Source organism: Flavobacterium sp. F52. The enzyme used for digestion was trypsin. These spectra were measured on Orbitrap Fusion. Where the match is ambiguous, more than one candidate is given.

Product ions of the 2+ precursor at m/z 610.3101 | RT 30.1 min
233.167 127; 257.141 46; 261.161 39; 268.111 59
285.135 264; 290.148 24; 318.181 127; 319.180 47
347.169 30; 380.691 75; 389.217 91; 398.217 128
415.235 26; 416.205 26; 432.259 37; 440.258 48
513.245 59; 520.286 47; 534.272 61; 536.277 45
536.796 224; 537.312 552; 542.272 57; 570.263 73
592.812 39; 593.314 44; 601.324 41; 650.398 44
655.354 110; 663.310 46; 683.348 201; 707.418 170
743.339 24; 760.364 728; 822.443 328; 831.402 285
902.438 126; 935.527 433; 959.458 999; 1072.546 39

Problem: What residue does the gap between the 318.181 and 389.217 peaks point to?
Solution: With a residue mass of 71.037, alanine (A) matches the gap of 71.036.

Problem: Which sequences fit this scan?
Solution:
* FIGAAPEMIDR, probability 99%

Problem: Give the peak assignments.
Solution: 233.167 a2 | 261.161 b2 | 290.148 y2 | 318.181 b3 | 380.691 y6++ | 389.217 b4 | 416.205 y7++ | 534.272 y4 | 663.310 y5 | 743.339 y6-NH3 | 760.364 y6 | 831.402 y7 | 902.438 y8 | 959.458 y9 | 1072.546 y10
Apparently also in the isolation window: FHLDGIPPAPR [z=2] - 285.135 b2 | 398.217 b3 | 513.245 b4 | 537.312 y5 | 570.263 b5 | 650.398 y6 | 683.348 b6 | 707.418 y7 | 822.443 y8 | 935.527 y9